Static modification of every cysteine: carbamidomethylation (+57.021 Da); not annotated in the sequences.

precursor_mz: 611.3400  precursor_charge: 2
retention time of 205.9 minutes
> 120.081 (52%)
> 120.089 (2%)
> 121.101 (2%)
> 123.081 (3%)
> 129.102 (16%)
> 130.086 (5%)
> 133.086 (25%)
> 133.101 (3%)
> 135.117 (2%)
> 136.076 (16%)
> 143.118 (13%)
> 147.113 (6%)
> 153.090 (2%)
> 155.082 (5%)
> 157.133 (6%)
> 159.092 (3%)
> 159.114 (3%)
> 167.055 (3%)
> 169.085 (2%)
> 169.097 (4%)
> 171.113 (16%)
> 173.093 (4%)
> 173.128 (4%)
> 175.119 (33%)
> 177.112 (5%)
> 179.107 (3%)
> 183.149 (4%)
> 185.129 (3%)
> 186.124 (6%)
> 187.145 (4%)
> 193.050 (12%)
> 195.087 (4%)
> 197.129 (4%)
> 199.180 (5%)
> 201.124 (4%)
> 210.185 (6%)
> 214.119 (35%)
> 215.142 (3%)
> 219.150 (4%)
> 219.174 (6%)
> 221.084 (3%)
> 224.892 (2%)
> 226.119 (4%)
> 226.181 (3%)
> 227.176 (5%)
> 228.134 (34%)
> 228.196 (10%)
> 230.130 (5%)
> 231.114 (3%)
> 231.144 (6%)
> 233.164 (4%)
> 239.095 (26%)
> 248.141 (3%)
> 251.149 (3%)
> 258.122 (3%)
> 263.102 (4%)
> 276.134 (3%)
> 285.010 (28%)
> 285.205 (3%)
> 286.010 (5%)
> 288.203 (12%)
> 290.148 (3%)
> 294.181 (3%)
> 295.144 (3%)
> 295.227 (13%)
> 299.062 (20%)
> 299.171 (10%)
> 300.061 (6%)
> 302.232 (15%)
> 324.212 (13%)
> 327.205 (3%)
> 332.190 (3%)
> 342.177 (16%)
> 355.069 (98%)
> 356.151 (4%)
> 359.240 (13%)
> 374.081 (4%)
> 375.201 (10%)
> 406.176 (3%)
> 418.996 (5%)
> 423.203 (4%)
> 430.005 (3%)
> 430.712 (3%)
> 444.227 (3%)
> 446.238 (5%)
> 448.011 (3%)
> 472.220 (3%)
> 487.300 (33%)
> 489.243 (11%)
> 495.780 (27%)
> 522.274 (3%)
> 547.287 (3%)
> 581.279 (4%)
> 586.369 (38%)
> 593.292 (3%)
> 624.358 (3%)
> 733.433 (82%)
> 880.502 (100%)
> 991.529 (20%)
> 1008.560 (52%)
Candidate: (carb)-AVQFFVQALR
Probability: 99%
Modifications: carbamylation on the N-terminus | Monoisotopic mass: 1220.6666 Da | Cleavages seen: 8 of 9 | From protein: DnaJ homolog subfamily C member 7 (DNAJC7, Q99615) | Neutral mass: 1220.665 Da
Fragment annotation:
175.119  y1
288.203  y2
359.240  y3
487.300  y4
586.369  y5
733.433  y6
880.502  y7
1008.560  y8
214.119  b2
342.177  b3
489.243  b4
991.529  y8-NH3
472.220  b4-NH3
186.124  a2
157.133  internal AL-CO
185.129  internal AL
228.134  internal VQ
248.141  internal QF-CO
276.134  internal QF
295.144  internal FF
299.171  internal VQA
375.201  internal VQF
423.203  internal QFF
446.238  internal FVQA
522.274  internal VQFF
120.081  imm(F)

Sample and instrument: Biological source: Homo sapiens. The sample: run type: fraction series; strain: HEK293; material: cells; dose: 250 µg peptide; fraction: 06. The protein sample was treated with trypsin for digestion. Fragmentation mode: HCD.